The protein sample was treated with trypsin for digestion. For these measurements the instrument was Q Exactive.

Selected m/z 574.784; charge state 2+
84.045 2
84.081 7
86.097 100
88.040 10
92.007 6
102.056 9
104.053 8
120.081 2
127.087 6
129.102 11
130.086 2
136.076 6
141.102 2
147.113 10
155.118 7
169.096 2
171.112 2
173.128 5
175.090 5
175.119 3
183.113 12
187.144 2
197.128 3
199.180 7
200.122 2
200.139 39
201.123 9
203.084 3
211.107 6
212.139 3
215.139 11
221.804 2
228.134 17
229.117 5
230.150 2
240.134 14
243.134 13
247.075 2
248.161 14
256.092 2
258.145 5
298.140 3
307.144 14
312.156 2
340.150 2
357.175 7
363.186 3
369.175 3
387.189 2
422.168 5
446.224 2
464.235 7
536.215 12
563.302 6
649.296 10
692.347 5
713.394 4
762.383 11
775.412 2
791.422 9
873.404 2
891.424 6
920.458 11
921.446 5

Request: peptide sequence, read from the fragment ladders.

Taking the precursor at m/z 574.784 with its charge of 2+, we get a neutral mass of 1147.553 Da.

y series (read from the C-terminus; start 19.018, water plus a proton):
y1 147.113: +128.095 = K
y2 307.144: +160.031 = C(+57.02)
y3 422.168: +115.024 = D
y4 536.215: +114.047 = N
y5 649.296: +113.081 = L/I
y6 762.383: +113.087 = L/I
y7 891.424: +129.041 = E
From the end of the y ladder to the whole peptide (MH+): 257.14 = possibly E + K, or R + T

b series, N-terminal end first, starting from the mass of a proton (1.007):
b? 258.145: +257.138 = possibly E + K, or R + T
b? 387.189: +129.044 = E

Partial sequence: (257.138 Da)ELLNDC[+57.0215]K. L = Leu or Ile.

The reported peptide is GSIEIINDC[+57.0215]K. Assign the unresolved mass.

257.138 Da is GSI, whose residues add up to 257.138.
Its calculated mass is 1147.554 Da, and the precursor gives 1147.553.

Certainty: secure, 99%
Annotation: 84.045 -> immonium E-H2O, 84.081 -> immonium K-NH3, 86.097 -> immonium L/I, 88.040 -> immonium D, 102.056 -> immonium E, 129.102 -> y1-H2O, 130.086 -> y1-NH3, 147.113 -> y1, 230.150 -> a3, 240.134 -> b3-H2O, 258.145 -> b3, 307.144 -> y2, 369.175 -> b4-H2O, 387.189 -> b4, 422.168 -> y3, 536.215 -> y4, 649.296 -> y5, 762.383 -> y6, 891.424 -> y7